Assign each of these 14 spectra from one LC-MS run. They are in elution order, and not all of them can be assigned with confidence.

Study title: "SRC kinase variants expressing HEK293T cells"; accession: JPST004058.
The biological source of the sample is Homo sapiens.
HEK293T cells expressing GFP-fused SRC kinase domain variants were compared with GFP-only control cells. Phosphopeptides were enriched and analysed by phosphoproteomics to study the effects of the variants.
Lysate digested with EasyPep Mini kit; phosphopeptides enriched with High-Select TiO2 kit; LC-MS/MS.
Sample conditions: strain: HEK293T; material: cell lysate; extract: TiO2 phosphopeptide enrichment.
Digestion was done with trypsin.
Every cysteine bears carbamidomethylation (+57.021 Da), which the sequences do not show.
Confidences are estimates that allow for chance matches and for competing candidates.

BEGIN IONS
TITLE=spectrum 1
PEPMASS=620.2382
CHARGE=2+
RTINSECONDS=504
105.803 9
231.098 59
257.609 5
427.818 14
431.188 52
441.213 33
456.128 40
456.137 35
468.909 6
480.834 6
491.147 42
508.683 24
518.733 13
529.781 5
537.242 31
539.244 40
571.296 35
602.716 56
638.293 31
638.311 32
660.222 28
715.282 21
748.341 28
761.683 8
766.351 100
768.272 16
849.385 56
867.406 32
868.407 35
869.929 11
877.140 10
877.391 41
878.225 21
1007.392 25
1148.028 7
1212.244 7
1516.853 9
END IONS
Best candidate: YET[+79.9663]QTTCTR
Assignment confidence: low
Competing matches: Y[+79.9663]ETQTTCTR (very low)
The doubt is over which residue is modified.
Annotated peaks for the leading candidate:
y6 766.351
y7-98 849.385
y4 537.242
y5 638.293
y6-18 748.341

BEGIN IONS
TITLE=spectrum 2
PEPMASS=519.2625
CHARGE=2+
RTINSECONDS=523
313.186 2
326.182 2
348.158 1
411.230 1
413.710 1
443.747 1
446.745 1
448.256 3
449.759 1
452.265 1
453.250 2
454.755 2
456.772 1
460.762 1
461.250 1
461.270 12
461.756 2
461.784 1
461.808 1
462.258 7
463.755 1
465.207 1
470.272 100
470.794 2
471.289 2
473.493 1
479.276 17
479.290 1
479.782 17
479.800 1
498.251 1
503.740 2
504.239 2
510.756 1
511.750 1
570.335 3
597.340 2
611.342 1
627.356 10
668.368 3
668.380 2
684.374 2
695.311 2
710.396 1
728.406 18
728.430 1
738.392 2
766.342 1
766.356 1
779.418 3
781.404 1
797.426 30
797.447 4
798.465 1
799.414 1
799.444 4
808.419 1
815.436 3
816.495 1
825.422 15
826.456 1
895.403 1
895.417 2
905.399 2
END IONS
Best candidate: no peptide assigned

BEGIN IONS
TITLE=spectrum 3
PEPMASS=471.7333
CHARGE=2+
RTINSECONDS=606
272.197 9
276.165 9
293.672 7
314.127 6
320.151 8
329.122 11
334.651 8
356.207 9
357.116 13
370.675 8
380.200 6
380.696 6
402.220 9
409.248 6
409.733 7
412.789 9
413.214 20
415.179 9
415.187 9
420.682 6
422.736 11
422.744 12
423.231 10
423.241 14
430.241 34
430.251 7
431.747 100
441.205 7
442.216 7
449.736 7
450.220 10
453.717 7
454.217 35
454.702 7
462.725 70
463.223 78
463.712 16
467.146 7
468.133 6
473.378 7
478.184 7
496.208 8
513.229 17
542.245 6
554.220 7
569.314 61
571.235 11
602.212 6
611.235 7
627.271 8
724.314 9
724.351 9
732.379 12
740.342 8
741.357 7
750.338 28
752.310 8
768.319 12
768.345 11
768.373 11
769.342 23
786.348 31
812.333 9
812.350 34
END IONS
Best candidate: LY[+79.9663]RGPTR
Assignment confidence: moderate
Annotated peaks:
parent-17^2 463.223
parent-18^2 462.725
y5-17 569.314
y4 430.241
y6-17 812.350
b6-18 750.338
y4-17 413.214
b3 513.229
b2 357.116
parent-98^2 422.744
b6 768.345
a2 329.122
y6^2 415.187
y2 276.165
a6 740.342
y5^2 293.672

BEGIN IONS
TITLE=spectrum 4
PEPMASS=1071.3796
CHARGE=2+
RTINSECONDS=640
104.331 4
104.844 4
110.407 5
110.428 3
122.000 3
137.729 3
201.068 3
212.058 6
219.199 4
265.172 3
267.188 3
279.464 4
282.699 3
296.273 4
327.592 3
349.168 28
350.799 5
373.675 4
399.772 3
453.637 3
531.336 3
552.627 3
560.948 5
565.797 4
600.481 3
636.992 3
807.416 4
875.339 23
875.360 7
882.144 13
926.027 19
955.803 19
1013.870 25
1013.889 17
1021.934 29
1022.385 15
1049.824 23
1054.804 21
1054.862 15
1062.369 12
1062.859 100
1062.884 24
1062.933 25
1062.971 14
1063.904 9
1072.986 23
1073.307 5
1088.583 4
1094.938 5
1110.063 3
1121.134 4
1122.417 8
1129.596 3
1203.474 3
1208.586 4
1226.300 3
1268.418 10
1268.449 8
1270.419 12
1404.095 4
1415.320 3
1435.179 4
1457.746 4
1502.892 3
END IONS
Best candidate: unassigned

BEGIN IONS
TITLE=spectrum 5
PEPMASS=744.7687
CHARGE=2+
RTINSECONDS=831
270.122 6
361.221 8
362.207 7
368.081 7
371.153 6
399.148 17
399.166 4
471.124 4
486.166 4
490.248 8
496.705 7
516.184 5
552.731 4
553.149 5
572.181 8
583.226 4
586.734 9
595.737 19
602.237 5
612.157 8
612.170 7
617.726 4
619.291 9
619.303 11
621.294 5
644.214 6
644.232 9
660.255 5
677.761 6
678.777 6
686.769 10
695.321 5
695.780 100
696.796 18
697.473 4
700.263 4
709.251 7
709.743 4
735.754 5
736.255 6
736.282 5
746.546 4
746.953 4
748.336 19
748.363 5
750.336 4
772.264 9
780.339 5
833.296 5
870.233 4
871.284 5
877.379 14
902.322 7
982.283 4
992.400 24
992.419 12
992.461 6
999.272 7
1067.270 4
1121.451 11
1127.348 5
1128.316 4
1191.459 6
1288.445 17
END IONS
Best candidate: no reliable match

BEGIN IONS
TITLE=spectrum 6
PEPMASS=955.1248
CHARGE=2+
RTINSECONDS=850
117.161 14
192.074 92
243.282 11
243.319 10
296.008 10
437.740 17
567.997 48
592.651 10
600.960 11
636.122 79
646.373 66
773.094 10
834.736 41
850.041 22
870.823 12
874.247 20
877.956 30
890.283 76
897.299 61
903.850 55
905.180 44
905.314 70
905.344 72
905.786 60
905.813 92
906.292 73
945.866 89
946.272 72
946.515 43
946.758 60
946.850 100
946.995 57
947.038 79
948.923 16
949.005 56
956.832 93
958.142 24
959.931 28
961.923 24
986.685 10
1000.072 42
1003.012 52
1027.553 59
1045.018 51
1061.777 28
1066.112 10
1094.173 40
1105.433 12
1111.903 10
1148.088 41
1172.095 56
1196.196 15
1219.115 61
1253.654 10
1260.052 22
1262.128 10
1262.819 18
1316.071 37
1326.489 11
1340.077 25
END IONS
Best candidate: unknown

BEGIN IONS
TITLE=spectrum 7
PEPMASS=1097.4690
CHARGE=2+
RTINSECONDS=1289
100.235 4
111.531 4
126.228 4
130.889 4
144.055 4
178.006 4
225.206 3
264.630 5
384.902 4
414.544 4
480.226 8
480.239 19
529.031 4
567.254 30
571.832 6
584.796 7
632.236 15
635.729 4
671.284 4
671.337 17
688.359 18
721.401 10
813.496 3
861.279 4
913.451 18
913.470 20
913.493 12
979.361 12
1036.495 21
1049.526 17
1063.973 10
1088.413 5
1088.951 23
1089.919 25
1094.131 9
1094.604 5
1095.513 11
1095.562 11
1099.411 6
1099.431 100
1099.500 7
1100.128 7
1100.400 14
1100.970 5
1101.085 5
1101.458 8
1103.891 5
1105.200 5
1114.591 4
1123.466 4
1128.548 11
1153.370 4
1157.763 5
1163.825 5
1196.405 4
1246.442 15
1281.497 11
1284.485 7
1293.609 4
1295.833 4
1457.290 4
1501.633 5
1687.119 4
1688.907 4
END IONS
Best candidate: unassigned

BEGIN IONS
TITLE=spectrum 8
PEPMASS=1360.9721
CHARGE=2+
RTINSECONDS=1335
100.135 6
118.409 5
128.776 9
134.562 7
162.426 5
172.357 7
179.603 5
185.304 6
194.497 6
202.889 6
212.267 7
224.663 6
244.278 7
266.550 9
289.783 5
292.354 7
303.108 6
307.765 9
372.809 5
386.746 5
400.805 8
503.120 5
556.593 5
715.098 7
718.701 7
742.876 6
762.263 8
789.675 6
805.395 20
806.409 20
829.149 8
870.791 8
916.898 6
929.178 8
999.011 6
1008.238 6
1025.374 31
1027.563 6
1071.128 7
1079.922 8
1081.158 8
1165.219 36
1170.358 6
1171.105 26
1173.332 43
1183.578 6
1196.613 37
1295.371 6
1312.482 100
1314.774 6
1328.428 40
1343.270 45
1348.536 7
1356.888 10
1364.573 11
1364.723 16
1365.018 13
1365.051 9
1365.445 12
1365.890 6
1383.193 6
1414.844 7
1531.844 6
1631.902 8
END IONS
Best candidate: unknown

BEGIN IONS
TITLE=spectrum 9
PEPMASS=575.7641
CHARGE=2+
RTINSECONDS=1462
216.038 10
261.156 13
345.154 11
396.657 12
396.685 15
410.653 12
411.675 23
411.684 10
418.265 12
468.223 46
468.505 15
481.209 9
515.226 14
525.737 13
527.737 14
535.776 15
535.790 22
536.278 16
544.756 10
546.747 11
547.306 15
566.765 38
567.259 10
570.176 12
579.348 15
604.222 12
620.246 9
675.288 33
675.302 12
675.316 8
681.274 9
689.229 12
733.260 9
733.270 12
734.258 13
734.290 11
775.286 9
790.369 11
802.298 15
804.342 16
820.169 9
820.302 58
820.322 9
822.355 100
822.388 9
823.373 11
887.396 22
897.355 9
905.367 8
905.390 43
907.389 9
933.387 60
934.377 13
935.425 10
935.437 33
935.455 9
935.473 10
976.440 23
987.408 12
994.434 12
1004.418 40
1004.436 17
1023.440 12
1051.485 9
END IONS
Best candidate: RGFY[+79.9663]ESLAK
Assignment confidence: moderate
Annotated peaks:
b7 933.387
b6 820.302
a7 905.390
b8 1004.418
parent-18^2 566.765
y5 547.306
b6-18 802.298
b4 604.222
b5 733.270
y8 994.434
b6^2 410.653
y4 418.265
b8-17 987.408
parent-17^2 567.259

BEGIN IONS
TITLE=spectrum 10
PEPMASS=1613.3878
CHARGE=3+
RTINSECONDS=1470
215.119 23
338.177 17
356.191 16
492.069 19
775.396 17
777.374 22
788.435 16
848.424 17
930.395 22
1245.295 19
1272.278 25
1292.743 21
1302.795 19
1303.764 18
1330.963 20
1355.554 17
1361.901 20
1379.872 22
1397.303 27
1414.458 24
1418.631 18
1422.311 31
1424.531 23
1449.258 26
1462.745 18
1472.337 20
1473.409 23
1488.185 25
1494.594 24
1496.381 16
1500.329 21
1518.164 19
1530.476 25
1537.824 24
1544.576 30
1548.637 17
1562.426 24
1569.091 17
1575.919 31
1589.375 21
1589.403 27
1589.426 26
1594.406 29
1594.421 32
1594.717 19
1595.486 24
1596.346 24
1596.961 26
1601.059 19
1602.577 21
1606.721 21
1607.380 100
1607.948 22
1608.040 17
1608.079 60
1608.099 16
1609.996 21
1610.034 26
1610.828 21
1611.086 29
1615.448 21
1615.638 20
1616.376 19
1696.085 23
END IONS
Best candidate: unknown

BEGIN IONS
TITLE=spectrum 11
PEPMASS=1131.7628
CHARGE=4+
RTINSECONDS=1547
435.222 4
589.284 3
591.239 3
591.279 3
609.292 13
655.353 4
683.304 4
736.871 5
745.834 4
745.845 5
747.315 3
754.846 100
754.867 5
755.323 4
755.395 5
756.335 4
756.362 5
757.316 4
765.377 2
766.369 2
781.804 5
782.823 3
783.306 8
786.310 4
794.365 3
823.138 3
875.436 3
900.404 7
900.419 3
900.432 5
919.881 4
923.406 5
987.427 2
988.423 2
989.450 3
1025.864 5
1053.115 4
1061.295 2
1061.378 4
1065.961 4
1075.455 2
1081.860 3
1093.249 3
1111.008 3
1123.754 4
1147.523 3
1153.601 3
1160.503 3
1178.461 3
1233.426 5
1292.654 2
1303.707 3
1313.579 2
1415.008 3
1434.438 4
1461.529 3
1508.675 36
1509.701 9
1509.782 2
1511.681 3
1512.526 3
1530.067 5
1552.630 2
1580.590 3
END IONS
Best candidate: none found

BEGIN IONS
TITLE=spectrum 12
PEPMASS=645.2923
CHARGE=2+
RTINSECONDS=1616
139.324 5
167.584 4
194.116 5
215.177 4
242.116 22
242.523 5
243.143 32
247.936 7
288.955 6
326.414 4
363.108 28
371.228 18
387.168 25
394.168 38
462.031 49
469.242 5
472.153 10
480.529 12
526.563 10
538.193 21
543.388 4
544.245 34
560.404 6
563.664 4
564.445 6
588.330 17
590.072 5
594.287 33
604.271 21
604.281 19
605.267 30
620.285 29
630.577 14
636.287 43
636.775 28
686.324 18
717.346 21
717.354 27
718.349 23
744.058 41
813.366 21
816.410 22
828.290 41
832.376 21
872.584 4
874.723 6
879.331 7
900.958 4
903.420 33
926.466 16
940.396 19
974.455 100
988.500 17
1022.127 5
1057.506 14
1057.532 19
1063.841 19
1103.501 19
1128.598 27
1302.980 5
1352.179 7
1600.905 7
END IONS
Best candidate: GAGSGGADEVGEGAR
Assignment confidence: low
Annotated peaks:
parent-18^2 636.287
y12-17^2 544.245
y9 903.420
parent-17^2 636.775
y7 717.354
b6 387.168
y8 832.376

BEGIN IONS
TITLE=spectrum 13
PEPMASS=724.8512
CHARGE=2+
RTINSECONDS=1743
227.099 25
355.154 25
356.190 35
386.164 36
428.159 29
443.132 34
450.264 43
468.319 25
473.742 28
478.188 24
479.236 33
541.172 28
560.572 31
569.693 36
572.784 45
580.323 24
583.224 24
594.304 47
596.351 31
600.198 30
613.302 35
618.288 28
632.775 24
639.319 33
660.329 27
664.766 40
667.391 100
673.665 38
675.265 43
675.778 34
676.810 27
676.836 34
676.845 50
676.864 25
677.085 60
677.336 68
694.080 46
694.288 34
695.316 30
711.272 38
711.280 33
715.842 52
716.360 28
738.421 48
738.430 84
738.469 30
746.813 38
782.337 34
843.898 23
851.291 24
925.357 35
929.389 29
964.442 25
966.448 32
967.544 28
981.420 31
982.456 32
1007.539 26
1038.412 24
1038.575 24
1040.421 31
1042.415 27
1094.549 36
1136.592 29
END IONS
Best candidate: unassigned

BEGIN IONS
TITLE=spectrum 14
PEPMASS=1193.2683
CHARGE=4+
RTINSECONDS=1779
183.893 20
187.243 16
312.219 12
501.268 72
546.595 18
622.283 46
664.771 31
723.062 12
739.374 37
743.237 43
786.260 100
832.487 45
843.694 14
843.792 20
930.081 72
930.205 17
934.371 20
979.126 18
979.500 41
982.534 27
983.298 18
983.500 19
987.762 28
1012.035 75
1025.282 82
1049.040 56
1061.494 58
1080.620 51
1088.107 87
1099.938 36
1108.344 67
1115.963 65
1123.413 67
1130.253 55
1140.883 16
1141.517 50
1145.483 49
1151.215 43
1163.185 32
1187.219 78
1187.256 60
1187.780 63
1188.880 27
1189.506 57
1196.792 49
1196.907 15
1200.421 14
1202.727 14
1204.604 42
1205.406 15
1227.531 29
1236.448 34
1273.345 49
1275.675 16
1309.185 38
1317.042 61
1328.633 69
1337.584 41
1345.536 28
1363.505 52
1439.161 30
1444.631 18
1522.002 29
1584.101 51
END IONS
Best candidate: unidentified